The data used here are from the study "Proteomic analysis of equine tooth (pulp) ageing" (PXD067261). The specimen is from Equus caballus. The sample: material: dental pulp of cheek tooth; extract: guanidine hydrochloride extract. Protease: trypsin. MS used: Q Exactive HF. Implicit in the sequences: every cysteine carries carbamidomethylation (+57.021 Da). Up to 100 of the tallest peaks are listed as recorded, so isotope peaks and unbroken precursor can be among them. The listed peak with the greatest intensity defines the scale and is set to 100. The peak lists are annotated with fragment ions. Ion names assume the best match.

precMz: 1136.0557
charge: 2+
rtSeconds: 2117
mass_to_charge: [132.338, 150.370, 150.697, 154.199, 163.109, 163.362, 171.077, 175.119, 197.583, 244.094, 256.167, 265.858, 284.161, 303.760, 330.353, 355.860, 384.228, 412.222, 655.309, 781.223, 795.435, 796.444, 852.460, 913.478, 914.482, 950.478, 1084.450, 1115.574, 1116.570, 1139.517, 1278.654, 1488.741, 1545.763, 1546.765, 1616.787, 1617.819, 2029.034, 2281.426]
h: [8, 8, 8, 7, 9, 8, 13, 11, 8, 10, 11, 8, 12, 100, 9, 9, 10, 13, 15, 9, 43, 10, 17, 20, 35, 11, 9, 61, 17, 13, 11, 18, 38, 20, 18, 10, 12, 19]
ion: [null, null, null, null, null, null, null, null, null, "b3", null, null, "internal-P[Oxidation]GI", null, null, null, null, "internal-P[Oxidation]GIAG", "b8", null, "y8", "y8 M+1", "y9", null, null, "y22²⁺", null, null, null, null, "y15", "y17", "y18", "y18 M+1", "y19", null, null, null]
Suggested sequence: GEGGAP[Oxidation]GIAGPP[Oxidation]GGSGPAGPP[Oxidation]GPQGVK
Certainty: doubtful
Precursor neutral mass: 2270.097 Da